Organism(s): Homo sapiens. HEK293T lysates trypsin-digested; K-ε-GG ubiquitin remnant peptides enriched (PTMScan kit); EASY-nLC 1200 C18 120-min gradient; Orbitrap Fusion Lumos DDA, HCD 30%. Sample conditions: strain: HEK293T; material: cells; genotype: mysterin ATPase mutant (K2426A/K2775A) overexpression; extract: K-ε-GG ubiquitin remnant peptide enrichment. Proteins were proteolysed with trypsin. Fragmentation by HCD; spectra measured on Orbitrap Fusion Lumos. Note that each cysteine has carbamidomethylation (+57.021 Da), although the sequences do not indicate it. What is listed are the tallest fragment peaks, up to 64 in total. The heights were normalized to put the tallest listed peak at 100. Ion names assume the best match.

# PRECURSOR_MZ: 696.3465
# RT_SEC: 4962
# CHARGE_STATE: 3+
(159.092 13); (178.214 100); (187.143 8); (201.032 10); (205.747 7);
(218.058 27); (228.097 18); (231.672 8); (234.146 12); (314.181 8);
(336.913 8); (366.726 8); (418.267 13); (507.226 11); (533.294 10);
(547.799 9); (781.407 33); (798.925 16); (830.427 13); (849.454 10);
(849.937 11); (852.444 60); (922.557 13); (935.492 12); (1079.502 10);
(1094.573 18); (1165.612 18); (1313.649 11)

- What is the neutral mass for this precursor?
  2086.018 Da, which is the difference m/z − 1.00728 multiplied by 3.

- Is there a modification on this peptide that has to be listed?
  Yes; a diglycine remnant of ubiquitin on K11.

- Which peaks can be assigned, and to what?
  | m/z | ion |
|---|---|
| 234.146 | y2 |
| 418.267 | y4 |
| 533.294 | y5 |
| 781.407 | y7 |
| 852.444 | y8 |
| 1094.573 | y9 |
| 547.799 | y9^2+ |
| 1165.612 | y10 |
| 798.925 | y14^2+ |
| 849.454 | y15^2+ |
| 935.492 | y17^2+ |
| 218.058 | b2 |
| 314.181 | int(AK[+114.0429]) |

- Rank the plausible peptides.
  1. GCTATLGNFAK[+114.0429]ATFDAISK, probability 99%

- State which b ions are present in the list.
  b2.

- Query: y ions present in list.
  y2, y4, y5, y7, y8, y9, y10, y14, y15 and y17.

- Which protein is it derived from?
  Small ribosomal subunit protein uS5 (RPS2, P15880), residues 228 to 246.